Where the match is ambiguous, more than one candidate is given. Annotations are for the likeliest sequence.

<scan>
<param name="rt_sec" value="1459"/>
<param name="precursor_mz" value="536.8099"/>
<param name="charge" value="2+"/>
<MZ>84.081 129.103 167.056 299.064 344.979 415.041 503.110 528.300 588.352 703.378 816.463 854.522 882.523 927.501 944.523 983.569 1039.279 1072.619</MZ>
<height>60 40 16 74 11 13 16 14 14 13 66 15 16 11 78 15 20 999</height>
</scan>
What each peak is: 1072.62 [prec], 944.52 [y8], 816.46 [y7], 84.08 [imm(K-NH3)], 882.52 [b7], 854.52 [a7], 983.57 [b8], 528.30 [prec-NH3^2], 588.35 [y5], 703.38 [y6], 927.50 [y8-NH3]
Proposed sequence: KQIDRQLTA - 99%
Modified residues: none
Precursor error: +1.5 ppm
Intensity explained: 87%
Source protein: Cytoplasmic dynein 1 heavy chain 1 (DYNC1H1, Q14204)
Protein positions: 652-660
Organism: Homo sapiens
Residues the ladder does not order: R5-L7

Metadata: Origin (species): Homo sapiens. Keep in mind that nobody digested this sample with a protease before measuring it. Mass spectrometer used: Orbitrap Fusion.